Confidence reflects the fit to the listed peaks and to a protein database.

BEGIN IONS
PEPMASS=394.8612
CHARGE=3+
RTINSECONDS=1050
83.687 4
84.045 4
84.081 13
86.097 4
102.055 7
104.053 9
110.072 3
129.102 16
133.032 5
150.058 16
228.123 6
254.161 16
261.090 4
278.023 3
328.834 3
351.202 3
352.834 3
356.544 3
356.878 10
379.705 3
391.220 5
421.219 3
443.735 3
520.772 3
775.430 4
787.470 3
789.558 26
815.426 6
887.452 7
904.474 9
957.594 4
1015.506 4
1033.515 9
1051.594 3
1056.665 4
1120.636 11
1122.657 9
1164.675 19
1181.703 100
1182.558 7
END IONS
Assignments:
mz,ion
150.06,y1
254.16,b2
391.22,b3
775.43,b7
904.47,b8
1033.52,b9
261.09,y2-H2O
379.71,b7-NH3++
887.45,b8-NH3
443.74,b8-H2O++
1015.51,b9-H2O
84.05,immonium E-H2O
84.08,immonium K-NH3
102.06,immonium E
104.05,immonium M
110.07,immonium H
Call: RPHKANAEEM [0.99]
Formula: C48H79N17O16S
Mass error: +0.5 ppm
Protein: Histone deacetylase 1 (HDAC1, Q13547)
Protein positions: 55-64
Species: Homo sapiens

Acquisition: Sample: Homo sapiens. Conditions of this sample: material: lung tumor tissue; clinical group: non-small cell lung carcinoma; extract: MHC class I immunoprecipitation (W6/32), eluted peptides. Which protease was used? None; the peptides were measured undigested. The mass spectrometer used for acquisition was orbitrap.